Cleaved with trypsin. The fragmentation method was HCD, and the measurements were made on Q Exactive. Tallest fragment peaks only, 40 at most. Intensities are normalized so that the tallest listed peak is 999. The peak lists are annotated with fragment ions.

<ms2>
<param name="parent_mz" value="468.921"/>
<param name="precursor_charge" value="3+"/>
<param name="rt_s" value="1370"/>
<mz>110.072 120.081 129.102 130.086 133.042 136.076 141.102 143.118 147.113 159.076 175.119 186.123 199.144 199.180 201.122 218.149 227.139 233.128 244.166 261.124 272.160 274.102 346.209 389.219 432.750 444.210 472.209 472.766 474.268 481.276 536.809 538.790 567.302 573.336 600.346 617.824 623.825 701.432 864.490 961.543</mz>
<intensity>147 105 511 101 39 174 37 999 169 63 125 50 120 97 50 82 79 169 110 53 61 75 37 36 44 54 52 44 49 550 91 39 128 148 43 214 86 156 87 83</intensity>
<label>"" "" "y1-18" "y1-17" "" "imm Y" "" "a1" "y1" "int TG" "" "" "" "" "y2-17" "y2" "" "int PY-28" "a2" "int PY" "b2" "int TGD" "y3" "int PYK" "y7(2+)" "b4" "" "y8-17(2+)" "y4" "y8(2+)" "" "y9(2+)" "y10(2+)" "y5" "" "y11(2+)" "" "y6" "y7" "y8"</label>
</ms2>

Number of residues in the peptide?
The peptide is 12 residues long.

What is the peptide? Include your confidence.
[+57.0215]-ITGDPYKVQQAK [85%]

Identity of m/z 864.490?
m/z 864.490 is y7: the last 7 residues (YKVQQAK), charge 1+.

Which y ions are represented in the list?
y1, y2, y3, y4, y5, y6, y7, y8, y9, y10 and y11.